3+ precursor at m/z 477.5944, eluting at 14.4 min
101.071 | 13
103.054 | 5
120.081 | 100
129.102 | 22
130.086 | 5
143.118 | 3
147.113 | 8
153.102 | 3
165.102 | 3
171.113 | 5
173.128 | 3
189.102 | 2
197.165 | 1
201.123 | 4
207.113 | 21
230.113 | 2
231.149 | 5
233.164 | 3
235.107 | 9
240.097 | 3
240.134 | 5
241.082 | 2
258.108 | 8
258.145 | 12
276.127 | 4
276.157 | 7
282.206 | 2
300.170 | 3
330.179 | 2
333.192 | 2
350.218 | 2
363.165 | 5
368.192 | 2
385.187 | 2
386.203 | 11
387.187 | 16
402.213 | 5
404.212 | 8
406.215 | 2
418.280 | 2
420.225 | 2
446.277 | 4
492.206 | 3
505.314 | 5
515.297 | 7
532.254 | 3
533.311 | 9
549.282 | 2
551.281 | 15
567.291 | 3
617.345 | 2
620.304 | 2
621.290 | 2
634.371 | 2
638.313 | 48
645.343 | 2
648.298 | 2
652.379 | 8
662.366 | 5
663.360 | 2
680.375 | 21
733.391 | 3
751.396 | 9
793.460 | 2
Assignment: KFGISFLSFQEK (prob. 0.99)
Monoisotopic mass: 1429.7606 Da; Error: +0.6 ppm; Matched intensity: 86%; Backbone bonds with an ion: 9 of 11; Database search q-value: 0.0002; Measured neutral mass: 1429.761 Da; Residues the ladder does not order: K1-G3
Ion assignments: y1 = 147.113 | y2 = 276.157 | y3 = 404.212 | y4 = 551.281 | y5 = 638.313 | y6 = 751.396 | b3 = 333.192 | b4 = 446.277 | b5 = 533.311 | b6 = 680.375 | b7 = 793.460 | y1-18 = 129.102 | y1-17 = 130.086 | y2-18 = 258.145 | y3-18 = 386.203 | y3-17 = 387.187 | y5-18 = 620.304 | y5-17 = 621.290 | y6-18 = 733.391 | b5-18 = 515.297 | b6-18 = 662.366 | a4 = 418.280 | a5 = 505.314 | a6 = 652.379 | internal GI-28 = 143.118 | internal GI = 171.113 | internal IS-28 = 173.128 | internal IS = 201.123 | internal SF-28 = 207.113 | internal QE-28 = 230.113 | internal SF = 235.107 | internal QE-18 = 240.097 | internal QE = 258.108 | internal SFQ = 363.165 | internal SFQE = 492.206 | imm Q = 101.071 | imm F = 120.081 | b6-18 isotope = 663.360

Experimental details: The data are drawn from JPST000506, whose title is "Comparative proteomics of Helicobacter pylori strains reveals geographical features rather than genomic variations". Sample details: organism: Helicobacter pylori. Proteolysis: trypsin.